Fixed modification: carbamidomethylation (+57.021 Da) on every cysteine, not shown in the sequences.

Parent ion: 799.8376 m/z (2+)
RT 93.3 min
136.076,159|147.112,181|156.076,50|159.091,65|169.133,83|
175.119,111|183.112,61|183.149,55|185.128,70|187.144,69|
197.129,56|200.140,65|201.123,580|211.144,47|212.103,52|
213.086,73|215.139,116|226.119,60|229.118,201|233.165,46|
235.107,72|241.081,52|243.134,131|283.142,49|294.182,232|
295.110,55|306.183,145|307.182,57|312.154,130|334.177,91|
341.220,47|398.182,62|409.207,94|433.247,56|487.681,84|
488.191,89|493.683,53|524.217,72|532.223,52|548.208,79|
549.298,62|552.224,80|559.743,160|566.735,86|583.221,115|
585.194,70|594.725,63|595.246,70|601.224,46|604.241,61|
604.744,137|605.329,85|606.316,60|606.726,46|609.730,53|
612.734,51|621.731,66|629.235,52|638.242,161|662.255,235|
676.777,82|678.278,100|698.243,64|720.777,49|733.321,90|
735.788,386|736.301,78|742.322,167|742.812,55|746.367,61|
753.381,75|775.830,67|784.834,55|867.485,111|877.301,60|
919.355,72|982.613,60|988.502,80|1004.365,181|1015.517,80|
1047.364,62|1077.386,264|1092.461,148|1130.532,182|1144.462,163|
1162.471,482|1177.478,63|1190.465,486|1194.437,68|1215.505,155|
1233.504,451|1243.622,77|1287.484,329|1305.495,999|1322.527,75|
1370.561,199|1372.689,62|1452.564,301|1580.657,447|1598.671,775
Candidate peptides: {"DIFSNEYSPVDFK, carrying a calcium ion in place of two protons (+37.947 Da) at an undetermined site": 0.90}
Observed mass: 1597.661 Da
Annotated peaks: 147.112 is y1, 294.182 is y2, 409.207 is y3, 605.329 is y5, 1370.561 is y11, 742.322 is y12(2+), 229.118 is b2, 1190.465 is b10, 1305.495 is b11, 1452.564 is b12, 676.777 is y11-18(2+), 733.321 is y12-18(2+), 1287.484 is b11-18, 201.123 is a2, 1162.471 is a10, 1598.671 is parent, 312.154 is internal-PVD, 136.076 is Y immonium

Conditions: Sample conditions: organism: Cuerna striata; material: spermatostyles (pooled from several males); extract: SDS-PAGE gel slice, in-gel tryptic digest; fraction: gel slice 2. The digest was prepared with trypsin. Instrument of acquisition: Orbitrap Fusion Lumos.